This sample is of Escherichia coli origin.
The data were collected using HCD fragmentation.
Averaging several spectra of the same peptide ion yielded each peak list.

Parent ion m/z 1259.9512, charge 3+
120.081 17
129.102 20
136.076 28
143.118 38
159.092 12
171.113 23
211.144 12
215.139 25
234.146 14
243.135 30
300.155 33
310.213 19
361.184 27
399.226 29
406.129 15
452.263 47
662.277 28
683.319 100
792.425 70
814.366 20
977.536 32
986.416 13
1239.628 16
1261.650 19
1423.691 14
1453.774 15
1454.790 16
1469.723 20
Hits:
1. GIEVLLLSDRIDEWMM[Oxidation]N[Deamidated]YLTEFDGKPFQSVSK: 50%
2. GIEVLLLSDRIDEWM[Oxidation]MN[Deamidated]YLTEFDGKPFQSVSK: 40%
The peaks do not settle the modification site.
Labelled peaks under the best match: 120.081 imm F, 129.102 y(1)-H2O, 136.076 imm Y, 143.118 a(2), 159.092 imm W, 171.113 b(2), 215.139 int LT, 234.146 y(2), 243.135 int IE, 300.155 b(3), 399.226 b(4), 452.263 y(8)-NH3(2+), 792.425 y(7), 977.536 y(9), 1239.628 y(11), 1453.774 b(13), 1454.790 b(13)+i, 1469.723 y(13)